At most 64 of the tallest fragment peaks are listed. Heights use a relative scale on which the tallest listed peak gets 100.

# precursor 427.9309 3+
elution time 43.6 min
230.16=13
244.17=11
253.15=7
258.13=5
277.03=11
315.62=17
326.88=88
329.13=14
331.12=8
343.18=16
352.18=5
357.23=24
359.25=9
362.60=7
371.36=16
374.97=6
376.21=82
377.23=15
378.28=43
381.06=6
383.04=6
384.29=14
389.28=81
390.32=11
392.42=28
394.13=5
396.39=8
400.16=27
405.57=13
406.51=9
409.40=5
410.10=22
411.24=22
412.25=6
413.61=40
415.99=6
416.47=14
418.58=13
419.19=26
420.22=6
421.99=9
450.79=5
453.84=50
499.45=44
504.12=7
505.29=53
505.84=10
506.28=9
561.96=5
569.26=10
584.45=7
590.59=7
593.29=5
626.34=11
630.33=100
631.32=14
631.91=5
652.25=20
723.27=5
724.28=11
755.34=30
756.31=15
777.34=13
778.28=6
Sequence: (tmt)-GIVMFEK(tmt) [0.95]
Modifications: a TMT 6/10/11-plex tag on the N-terminus and a TMT 6/10/11-plex tag on K7; Elemental formula: C54[13C]8H102N10[15N]2O14S; Explained intensity: 50%; Backbone bonds with an ion: 5 of 6; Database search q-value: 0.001; Taxon: Escherichia coli; Neutral mass: 1280.771 Da
Labelled peaks:
376.21 → y1
505.29 → y2
253.15 → y2^2
652.25 → y3
326.88 → y3^2
392.42 → y4^2
400.16 → b2
630.33 → b4
315.62 → b4^2
777.34 → b5
389.28 → b5^2
453.84 → b6^2
421.99 → precursor-18^3
377.23 → y1 iso1
631.32 → b4 iso1
778.28 → b5 iso1

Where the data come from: The analysed material came from Escherichia coli. Conditions of this sample: strain: DH5-alpha; material: cell lysate digest; medium: LB broth. Proteins were cut into peptides with trypsin. The spectra come from Orbitrap Fusion, and fragmentation was by CID. The fragment scans are low resolution (about ±0.5 m/z).